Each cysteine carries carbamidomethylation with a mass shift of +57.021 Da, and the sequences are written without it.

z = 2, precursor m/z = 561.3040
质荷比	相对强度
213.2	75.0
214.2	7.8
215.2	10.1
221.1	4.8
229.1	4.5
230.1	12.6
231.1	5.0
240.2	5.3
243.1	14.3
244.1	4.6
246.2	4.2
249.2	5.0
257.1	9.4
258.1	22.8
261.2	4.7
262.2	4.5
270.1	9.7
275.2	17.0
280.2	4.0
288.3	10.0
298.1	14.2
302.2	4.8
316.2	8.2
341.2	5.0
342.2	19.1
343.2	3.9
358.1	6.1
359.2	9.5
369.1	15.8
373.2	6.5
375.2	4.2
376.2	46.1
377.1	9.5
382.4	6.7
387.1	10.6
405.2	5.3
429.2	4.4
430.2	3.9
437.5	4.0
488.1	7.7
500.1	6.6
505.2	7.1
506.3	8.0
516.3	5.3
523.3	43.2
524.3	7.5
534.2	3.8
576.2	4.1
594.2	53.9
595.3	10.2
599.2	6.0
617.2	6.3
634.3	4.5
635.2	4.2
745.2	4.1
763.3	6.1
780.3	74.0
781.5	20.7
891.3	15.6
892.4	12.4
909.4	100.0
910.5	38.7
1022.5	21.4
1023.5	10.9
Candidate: VLEWAFTQK (very high)
PTMs: none
Molecular formula: C54H80N12O14
Calculated monoisotopic mass: 1120.5917 Da
Precursor mass error: +1.6 ppm
Matched intensity: 72%
Bond coverage: 7 of 8
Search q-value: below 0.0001
Protein's organism: Bacillus subtilis
Neutral mass: 1120.593 Da
Assignments: 909.4 y7, 213.2 b2, 780.3 y6, 594.2 y5, 376.2 y3, 523.3 y4, 910.5 y7 13C, 258.1 y2-NH3, 1022.5 y8, 781.5 y6 13C, 342.2 b3, 275.2 y2, 891.3 y7-H2O, 298.1 y5++, 1023.5 y8 13C, 595.3 y5 13C, 377.1 y3 13C, 359.2 y3-NH3, 257.1 y2-H2O, 506.3 y4-NH3, 524.3 y4 13C, 505.2 y4-H2O, 358.1 y3-H2O, 763.3 y6-NH3, 599.2 b5, 576.2 y5-H2O

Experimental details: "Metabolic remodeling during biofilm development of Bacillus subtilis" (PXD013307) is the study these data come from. This sample is of Bacillus subtilis subsp. subtilis NCIB 3610 = ATCC 6051 = DSM 10 origin. Sample conditions: strain: NCIB 3610; material: pellicle biofilm cells; time: 32 h. For digestion, trypsin was used. Precursor fragmentation: HCD. Fragments were measured at unit resolution, so match them within 0.5 m/z.